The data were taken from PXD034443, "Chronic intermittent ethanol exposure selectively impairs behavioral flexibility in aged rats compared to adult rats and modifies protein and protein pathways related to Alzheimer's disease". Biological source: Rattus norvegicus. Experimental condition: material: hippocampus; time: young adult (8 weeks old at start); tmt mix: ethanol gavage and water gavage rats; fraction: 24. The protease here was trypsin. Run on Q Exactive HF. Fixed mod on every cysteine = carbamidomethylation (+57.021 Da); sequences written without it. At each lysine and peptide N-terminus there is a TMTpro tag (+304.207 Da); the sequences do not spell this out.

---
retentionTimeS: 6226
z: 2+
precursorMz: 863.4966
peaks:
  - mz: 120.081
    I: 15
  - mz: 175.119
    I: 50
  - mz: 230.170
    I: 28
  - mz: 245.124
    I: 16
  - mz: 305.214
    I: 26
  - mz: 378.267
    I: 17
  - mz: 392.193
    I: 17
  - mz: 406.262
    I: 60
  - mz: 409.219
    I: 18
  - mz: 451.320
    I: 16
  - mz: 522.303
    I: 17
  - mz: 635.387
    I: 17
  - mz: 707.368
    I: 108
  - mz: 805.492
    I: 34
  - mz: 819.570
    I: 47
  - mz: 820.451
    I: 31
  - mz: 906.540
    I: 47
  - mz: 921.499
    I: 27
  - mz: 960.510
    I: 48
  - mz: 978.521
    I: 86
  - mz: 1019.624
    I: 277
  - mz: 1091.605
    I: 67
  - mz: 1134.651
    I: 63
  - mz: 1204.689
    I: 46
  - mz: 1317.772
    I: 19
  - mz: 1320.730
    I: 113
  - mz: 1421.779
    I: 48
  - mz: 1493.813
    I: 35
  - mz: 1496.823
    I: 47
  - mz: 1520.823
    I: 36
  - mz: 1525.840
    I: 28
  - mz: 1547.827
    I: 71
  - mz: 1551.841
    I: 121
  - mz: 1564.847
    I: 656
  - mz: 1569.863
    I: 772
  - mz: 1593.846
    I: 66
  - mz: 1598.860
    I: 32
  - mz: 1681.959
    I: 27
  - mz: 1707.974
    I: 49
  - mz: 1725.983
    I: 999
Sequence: TWDLTGLLLFSR
Probability: 99%
Molecular formula: C75[13C]7H129N17[15N]2O21; Matched intensity: 52%; Backbone bonds with an ion: 10 of 11; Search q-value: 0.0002; Protein's organism: Rattus norvegicus; Neutral mass: 1724.979 Da; Residues the ladder does not order: F10-S11
Assignments: 175.119 -> y1, 409.219 -> y3, 522.303 -> y4, 635.387 -> y5, 805.492 -> y7, 906.540 -> y8, 1019.624 -> y9, 1134.651 -> y10, 1320.730 -> y11, 406.262 -> b1, 707.368 -> b3, 820.451 -> b4, 921.499 -> b5, 978.521 -> b6, 1091.605 -> b7, 1204.689 -> b8, 1317.772 -> b9, 245.124 -> y2-17, 392.193 -> y3-17, 960.510 -> b6-18, 378.267 -> a1, 1725.983 -> precursor, 120.081 -> immonium F, 305.214 -> whole tag